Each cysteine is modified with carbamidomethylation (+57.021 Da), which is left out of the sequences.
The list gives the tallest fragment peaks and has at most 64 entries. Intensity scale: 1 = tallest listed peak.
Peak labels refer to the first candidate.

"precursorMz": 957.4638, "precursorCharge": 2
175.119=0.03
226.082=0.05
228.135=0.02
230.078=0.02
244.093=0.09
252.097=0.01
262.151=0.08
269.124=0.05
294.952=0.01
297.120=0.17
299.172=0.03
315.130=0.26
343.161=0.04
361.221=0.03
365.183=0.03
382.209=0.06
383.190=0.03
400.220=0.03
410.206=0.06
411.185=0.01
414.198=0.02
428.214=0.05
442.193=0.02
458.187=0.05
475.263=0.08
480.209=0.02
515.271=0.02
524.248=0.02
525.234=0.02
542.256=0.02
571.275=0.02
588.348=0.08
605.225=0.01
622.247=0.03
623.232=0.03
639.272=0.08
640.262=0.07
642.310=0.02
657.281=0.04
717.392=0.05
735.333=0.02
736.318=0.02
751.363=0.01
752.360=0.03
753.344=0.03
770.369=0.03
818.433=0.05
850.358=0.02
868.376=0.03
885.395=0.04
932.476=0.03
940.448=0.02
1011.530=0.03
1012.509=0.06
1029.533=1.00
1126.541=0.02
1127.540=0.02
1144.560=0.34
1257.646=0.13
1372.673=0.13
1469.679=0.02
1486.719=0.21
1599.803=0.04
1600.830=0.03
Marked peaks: 175.119 y1 +R, 262.151 y2 +S, 361.221 y3 +V, 475.263 y4 +N, 588.348 y5 +L, 717.392 y6 +E, 818.433 y7 +T, 932.476 y8 +N, 1029.533 y9 +P, 515.271 y9++, 1144.560 y10 +D, 1257.646 y11 +L, 1372.673 y12 +N[Deamidated], 1486.719 y13 +N, 1599.803 y14 +L, 244.093 b2 +EN, 315.130 b3 +A, 428.214 b4 +L, 542.256 b5 +N, 657.281 b6 +N[Deamidated], 770.369 b7 +L, 885.395 b8 +D, 1011.530 y9-H2O, 1012.509 y9-NH3, 1126.541 y10-H2O, 1127.540 y10-NH3, 1469.679 y13-NH3, 226.082 b2-H2O, 297.120 b3-H2O, 410.206 b4-H2O, 411.185 b4-NH3, 524.248 b5-H2O, 525.234 b5-NH3, 639.272 b6-H2O, 640.262 b6-NH3, 752.360 b7-H2O, 753.344 b7-NH3, 868.376 b8-NH3, 400.220 a4, 228.135 internal-LN, 230.078 internal-NN[Deamidated], 299.172 internal-NAL, 343.161 internal-LNN[Deamidated], 414.198 internal-ALNN[Deamidated], 442.193 internal-PNTE, 458.187 internal-NN[Deamidated]LD
Sequences that fit:
#1 ENALNN[Deamidated]LDPNTELNVSR: confident, 99%
Theoretical neutral mass: 1912.9126 Da
Mass error: +0.2 ppm
From protein: Dystrobrevin alpha (DTNA, Q9Y4J8)
Protein positions: 64-80
Order not shown by the fragments: E1-N2

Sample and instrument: The sample under study is from Homo sapiens. The peptides result from digestion with trypsin. Fragmentation used: HCD.